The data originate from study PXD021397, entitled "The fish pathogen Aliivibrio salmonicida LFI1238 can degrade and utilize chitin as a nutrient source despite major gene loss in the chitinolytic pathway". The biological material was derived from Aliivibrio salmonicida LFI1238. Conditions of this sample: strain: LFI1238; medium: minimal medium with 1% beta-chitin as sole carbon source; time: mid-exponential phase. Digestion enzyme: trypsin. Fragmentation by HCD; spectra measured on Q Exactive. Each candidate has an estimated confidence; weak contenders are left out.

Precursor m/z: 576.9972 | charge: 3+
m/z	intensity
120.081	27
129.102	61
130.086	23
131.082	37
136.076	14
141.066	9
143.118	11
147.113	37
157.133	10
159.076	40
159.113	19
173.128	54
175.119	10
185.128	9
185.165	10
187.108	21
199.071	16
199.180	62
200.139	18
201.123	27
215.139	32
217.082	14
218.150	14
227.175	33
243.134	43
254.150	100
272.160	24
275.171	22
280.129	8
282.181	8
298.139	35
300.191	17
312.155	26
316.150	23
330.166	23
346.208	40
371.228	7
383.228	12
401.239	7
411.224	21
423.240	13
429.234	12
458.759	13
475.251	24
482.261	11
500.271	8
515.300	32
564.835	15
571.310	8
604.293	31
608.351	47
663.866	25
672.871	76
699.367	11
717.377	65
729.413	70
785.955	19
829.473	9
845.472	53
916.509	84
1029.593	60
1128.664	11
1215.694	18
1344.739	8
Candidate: ASLLESVLAKLEEAGAK
Confidence: secure, 99%
Modifications: none
Chemical formula: C76H133N19O26
Calculated monoisotopic mass: 1727.9669 Da
Mass error: +1.6 ppm
Explained intensity: 89%
Bond coverage: 16 of 16
From protein: UDP-N-acetylglucosamine 1-carboxyvinyltransferase (murA, B6EMB5)
Location: 257-273
Taxon: Aliivibrio salmonicida
Residues whose order the peaks leave open: none
Peak identities: y(1)-H2O (129.102), y(1)-NH3 (130.086), a(2) (131.082), b(2)-H2O (141.066), y(1) (147.113), int LA-CO (157.133), b(2) (159.076), int SV-CO (159.113), int LA (185.128), int SV (187.108), int ES-H2O (199.071), int LL-CO (199.180), y(2)-H2O (200.139), y(2)-NH3 (201.123), int LE-CO (215.139), int ES (217.082), y(2) (218.150), int LL (227.175), int LE (243.134), b(3)-H2O (254.150), b(3) (272.160), y(3) (275.171), int SVL-H2O (282.181), int ESV-H2O (298.139), int SVL (300.191), int LES-H2O (312.155), int ESV (316.150), int LES (330.166), y(4) (346.208), int KLE (371.228), y(8)++ (423.240), int LESV (429.234), y(9)++ (458.759), y(5) (475.251), int KLEE (500.271), y(10)++ (515.300), y(11)++ (564.835), y(6) (604.293), y(12)++ (608.351), y(13)-H2O++ (663.866), y(13)++ (672.871), y(7)-H2O (699.367), y(7) (717.377), y(14)++ (729.413), y(15)++ (785.955), y(16)++ (829.473), y(8) (845.472), y(9) (916.509), y(10) (1029.593), y(11) (1128.664), y(12) (1215.694), y(13) (1344.739)